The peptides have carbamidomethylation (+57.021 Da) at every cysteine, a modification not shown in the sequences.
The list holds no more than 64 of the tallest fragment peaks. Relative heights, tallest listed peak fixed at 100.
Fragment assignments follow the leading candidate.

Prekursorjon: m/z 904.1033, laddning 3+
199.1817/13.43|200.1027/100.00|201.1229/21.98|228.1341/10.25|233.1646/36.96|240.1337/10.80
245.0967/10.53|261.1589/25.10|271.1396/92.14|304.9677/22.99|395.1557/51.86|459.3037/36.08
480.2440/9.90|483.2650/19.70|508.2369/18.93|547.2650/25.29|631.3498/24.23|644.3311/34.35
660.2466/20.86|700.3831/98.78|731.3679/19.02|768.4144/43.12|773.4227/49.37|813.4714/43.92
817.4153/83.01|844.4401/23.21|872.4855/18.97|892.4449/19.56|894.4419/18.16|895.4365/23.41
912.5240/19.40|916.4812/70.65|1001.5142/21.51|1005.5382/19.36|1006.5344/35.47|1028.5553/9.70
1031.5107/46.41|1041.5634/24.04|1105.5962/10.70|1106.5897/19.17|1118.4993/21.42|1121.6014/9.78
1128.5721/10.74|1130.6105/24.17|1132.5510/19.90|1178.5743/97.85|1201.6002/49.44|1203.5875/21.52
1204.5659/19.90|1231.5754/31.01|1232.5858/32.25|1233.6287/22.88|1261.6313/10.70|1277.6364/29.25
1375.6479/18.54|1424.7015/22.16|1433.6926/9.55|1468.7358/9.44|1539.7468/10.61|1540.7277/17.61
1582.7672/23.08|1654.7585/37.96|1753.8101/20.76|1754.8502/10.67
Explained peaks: 200.1027 = b2 | 271.1396 = b3 | 459.3037 = y4 | 631.3498 = y6 | 817.4153 = y8 | 916.4812 = y9 | 1031.5107 = y10 | 1178.5743 = y11 | 1277.6364 = y12 | 1424.7015 = y13 | 1539.7468 = y14 | 1654.7585 = y15 | 1753.8101 = y16
Peptide candidates:
1. AQALSNDGSLVDDFVFDVGEGDVGKR [near certain, 99%]
Mods: none
Share of listed intensity explained: 36%
Cleavages seen: 13 of 25
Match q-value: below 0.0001
From protein: L-2-hydroxyglutarate dehydrogenase, mitochondrial (DPMN_087050, A0A9D4KSA3)
Location: 403-428
Protein's organism: Dreissena polymorpha
Order not fixed by the main ion series: A1-Q2, L4-L10, G19-E20, G21-D22, V23-R26

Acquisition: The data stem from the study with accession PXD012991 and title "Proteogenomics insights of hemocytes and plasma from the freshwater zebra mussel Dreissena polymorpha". Organism of origin: Dreissena polymorpha. The protein sample was treated with trypsin for digestion. The mass spectrometer used for acquisition was Q Exactive.